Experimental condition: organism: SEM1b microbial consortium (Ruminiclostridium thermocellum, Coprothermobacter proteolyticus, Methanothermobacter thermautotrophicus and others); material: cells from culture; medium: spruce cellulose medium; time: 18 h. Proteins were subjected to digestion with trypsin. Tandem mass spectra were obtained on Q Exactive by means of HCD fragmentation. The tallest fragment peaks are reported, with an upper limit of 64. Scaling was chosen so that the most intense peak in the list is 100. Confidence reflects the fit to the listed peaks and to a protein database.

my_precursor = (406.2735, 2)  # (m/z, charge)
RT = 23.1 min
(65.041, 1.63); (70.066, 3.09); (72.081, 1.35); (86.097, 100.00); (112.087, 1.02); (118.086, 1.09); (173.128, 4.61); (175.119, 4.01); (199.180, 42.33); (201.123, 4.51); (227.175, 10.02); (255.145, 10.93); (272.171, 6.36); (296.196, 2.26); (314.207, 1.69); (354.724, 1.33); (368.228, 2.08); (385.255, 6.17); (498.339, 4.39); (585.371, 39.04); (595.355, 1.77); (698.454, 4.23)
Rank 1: LLSILPR (uncertain); else LLSLLPR (uncertain)
Neutral mass: 810.532 Da
Fragment matches (top candidate):
imm(L/I)	86.097
a2	199.180
y5	585.371
y2-NH3	255.145
b2	227.175
y2	272.171
y3	385.255
internal LS-CO	173.128
internal LS	201.123
y4	498.339
y6	698.454
y1	175.119
imm(P)	70.066
b3-H2O	296.196
y3-NH3	368.228
b3	314.207
imm(R-NH3)	112.087